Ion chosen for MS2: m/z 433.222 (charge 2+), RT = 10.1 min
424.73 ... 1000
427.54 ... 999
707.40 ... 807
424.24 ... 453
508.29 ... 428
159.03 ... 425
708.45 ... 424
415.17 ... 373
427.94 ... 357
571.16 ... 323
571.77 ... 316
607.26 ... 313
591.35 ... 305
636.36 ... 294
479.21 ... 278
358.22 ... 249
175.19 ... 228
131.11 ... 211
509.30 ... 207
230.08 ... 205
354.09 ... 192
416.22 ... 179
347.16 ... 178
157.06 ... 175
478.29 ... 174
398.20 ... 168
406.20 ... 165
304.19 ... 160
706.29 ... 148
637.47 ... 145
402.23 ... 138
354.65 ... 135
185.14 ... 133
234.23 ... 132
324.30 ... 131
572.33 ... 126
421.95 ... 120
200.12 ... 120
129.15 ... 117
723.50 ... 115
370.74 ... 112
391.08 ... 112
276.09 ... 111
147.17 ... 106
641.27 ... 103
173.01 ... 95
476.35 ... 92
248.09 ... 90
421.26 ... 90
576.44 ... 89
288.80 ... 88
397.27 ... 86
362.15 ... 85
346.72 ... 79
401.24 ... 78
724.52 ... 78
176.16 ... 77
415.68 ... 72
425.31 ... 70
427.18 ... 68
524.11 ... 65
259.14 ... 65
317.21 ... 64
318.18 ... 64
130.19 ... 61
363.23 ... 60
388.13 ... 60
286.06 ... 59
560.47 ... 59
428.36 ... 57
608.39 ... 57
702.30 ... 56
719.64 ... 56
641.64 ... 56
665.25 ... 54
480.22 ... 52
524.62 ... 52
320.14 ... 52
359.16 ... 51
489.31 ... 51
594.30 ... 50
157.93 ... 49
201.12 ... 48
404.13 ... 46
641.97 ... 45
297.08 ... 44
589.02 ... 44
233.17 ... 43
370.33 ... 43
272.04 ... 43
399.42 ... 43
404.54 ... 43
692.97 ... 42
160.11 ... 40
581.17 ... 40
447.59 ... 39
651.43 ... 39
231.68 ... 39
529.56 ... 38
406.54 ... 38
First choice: SAAQPYTK (confidence 0.95)
Mods: none; Theoretical neutral mass: 864.4341 Da; Matched intensity: 27%; Cleavages seen: 5 of 7; Protein: Short-chain specific acyl-CoA dehydrogenase, mitochondrial (AB1Y20_011626, A0AB34IKB8); Taxon: Prymnesium parvum; Residues the ladder does not order: S1-A2, P5-Y6
Peaks accounted for: 129.15 (y1-18); 131.11 (a2); 147.17 (y1); 159.03 (b2); 230.08 (b3); 248.09 (y2); 358.22 (b4); 359.16 (b4 isotope); 424.24 (prec-18^2+); 508.29 (y4); 636.36 (y5); 637.47 (y5 isotope); 702.30 (b7-17); 707.40 (y6); 708.45 (y6 isotope)

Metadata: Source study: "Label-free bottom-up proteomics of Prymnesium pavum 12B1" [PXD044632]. The origin of the sample is Prymnesium parvum. Sample details: strain: 12B1; material: lyophilized cell pellet; extract: tryptic peptides (urea/SDS lysate). Protein digestion was performed with trypsin. Which instrument and fragmentation? Orbitrap Fusion and CID. Expect fragment mass errors of up to 0.5 m/z.